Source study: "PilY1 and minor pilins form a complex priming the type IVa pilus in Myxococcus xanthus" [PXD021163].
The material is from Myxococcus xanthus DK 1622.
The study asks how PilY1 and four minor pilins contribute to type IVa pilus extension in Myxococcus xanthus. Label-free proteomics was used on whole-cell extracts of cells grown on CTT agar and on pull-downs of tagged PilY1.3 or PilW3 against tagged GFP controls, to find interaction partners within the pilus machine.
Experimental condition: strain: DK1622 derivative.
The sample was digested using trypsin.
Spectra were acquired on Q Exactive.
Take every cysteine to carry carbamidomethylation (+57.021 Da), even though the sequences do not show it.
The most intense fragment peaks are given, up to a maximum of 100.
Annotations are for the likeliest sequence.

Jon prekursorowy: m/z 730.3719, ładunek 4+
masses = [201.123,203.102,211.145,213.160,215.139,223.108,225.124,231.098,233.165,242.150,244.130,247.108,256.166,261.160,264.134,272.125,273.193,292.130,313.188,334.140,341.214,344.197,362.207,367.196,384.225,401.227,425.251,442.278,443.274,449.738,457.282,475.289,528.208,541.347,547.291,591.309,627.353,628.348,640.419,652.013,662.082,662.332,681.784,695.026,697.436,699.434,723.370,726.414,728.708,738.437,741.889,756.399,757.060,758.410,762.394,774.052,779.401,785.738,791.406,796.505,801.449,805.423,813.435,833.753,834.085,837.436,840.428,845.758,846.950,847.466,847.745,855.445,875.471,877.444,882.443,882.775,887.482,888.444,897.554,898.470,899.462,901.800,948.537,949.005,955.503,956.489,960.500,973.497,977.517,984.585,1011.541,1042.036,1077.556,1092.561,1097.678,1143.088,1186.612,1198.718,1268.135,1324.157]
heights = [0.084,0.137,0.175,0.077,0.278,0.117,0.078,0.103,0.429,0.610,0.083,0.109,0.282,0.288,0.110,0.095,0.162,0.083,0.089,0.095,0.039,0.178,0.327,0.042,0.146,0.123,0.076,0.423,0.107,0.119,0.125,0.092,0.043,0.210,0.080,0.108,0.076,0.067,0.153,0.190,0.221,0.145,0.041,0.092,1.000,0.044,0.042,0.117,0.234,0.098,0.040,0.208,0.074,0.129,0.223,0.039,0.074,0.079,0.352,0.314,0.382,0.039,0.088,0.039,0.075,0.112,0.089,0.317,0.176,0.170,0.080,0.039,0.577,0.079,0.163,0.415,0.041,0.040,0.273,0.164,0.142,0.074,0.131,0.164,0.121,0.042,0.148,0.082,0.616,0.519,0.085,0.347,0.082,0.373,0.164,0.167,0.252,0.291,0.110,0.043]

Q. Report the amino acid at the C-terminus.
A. Arginine [R].

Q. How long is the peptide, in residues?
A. 25 residues long.

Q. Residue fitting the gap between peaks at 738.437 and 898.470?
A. Gap 160.033: cysteine (C) with carbamidomethylation, residue mass 160.031.

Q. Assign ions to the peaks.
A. y5^2 = 341.214, y6 +G = 738.437, y7 +C = 898.470, y7^2 = 449.738, y11^2 = 741.889, y14^2 +GPL = 875.471, y15^2 +F = 949.005, y16^2 +G = 977.517, y16^3 = 652.013, y17^2 +E = 1042.036, y17^3 = 695.026, y18^2 +T = 1092.561, y18^3 = 728.708, y19^2 +T = 1143.088, y19^3 = 762.394, y20^2 +S = 1186.612, y20^3 = 791.406, y21^2 +Y = 1268.135, y21^3 = 845.758, y22^3 +Q = 888.444, b3 +AAL = 256.166, b4 +Q = 384.225, b5 +Y = 547.291, b4-17 = 367.196, p^3 = 973.497, ALQ internal = 313.188, EGF internal = 334.140

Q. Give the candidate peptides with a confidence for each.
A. AALQYSTTEGFGPLREWICGHLQKR
Conf.: 99%
Other candidates: -

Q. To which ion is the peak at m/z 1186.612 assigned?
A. The peak at m/z 1186.612 belongs to y20^2, i.e. the last 20 residues (STTEGFGPLREWICGHLQKR), charge 2+.

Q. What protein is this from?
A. Aminotransferase, class I and II family protein (MXAN_0212, Q1DFS9), residues 74 to 98.

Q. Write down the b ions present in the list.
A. b3, b4 and b5.